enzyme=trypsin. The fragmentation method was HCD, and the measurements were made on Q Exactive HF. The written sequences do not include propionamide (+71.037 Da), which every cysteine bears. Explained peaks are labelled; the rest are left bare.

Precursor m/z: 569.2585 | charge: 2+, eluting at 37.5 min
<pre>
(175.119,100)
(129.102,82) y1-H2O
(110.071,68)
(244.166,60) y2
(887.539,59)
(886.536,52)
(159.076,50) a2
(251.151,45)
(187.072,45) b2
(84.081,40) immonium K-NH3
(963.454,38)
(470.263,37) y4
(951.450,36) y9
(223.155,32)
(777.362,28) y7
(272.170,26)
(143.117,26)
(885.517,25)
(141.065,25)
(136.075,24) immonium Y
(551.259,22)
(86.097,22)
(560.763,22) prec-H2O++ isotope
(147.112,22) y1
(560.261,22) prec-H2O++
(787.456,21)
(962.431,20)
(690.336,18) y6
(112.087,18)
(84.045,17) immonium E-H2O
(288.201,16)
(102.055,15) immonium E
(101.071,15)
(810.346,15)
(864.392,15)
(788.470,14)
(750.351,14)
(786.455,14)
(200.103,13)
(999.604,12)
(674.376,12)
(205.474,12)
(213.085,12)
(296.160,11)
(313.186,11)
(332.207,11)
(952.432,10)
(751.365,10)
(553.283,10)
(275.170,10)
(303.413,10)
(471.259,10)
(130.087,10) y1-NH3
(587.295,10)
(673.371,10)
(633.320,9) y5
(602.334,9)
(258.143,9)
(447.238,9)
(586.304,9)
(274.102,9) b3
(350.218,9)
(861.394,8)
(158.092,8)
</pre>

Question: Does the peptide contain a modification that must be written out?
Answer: None to report.

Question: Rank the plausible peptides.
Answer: GESSSGYPEPK, 99%

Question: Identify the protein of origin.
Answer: E3 ubiquitin-protein ligase Praja-1 (PJA1, Q8NG27), residues 310 to 320.

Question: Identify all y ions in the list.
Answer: y1, y2, y4, y5, y6, y7 and y9.

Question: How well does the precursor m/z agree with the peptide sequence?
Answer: The theoretical value, m/z 569.2566, yields a relative error of +3.4 ppm.

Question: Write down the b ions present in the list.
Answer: b2 and b3.